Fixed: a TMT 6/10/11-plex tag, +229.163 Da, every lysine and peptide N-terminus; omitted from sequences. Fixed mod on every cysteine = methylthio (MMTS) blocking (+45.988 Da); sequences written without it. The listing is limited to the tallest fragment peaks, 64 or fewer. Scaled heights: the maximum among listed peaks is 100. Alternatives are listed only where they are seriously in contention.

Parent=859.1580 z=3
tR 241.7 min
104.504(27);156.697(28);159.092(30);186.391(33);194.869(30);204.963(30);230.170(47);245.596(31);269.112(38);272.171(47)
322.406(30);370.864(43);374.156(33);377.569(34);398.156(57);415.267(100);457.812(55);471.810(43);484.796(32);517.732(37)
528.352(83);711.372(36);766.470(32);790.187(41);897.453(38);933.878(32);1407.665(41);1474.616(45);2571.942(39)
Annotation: 272.171 -> y2; 711.372 -> y6; 897.453 -> y7; 1407.665 -> y11; 415.267 -> b3 2+; 471.810 -> b4 2+; 528.352 -> b5 2+; 766.470 -> b9 2+; 159.092 -> imm(W); 230.170 -> whole tag
Candidate: KNQLLLEFSFWNEPVPR [secure, 99%]
Theoretical neutral mass: 2574.4364 Da | Precursor error: +6.1 ppm | Explained intensity: 42% | Protein: Nipsnap homolog 2 (NIPSNAP2, G1SG31) | Position in protein: 155-171

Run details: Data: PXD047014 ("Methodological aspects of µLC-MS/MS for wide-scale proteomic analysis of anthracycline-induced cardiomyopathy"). Organism: Oryctolagus cuniculus. Experimental condition: strain: New Zealand White; material: left ventricular myocardium; tmt channels: daunorubicin-treated and saline control, 3 animals each. Protein cleavage by trypsin. For these measurements the instrument was Q Exactive and fragmentation was done by HCD.